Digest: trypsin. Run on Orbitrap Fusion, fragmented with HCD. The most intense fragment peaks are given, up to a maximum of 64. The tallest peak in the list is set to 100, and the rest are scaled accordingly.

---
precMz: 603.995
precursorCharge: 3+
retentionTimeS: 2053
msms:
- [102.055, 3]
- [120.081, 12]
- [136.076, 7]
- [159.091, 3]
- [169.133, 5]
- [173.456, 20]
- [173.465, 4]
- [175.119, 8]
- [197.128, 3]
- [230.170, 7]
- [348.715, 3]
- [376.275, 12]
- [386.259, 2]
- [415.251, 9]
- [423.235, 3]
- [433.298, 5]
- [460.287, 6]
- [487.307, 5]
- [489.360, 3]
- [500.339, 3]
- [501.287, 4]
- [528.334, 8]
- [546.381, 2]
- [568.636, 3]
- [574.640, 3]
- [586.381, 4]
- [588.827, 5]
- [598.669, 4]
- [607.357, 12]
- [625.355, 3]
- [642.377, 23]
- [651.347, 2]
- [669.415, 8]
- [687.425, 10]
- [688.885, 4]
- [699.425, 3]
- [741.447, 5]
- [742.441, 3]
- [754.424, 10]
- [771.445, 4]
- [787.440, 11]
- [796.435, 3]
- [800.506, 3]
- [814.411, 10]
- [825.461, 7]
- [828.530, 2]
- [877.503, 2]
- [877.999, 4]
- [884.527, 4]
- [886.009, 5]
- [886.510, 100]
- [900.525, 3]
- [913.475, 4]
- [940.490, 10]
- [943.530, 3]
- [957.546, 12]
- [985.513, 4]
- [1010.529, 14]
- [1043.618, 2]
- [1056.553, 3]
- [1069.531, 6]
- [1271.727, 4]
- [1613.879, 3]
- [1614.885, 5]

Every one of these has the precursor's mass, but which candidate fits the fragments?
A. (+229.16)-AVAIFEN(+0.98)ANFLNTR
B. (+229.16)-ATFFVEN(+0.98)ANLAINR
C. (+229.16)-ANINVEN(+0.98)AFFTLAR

Choose C, (+229.16)-ANINVEN(+0.98)AFFTLAR. Matched b and y ion counts: 1 for A, 2 for B and 13 for C.

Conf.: 99%
Annotated peaks: y1 175.12, y4 460.29, y5 607.36, y6 754.42, y7 825.46, y8 940.49, y9 1069.53, b2 415.25, b3 528.33, b4 642.38, b5 741.45, b7 985.51, b8 1056.55, b4-NH3 625.36, a3 500.34, imm(E) 102.06, imm(F) 120.08, tag ion 230.17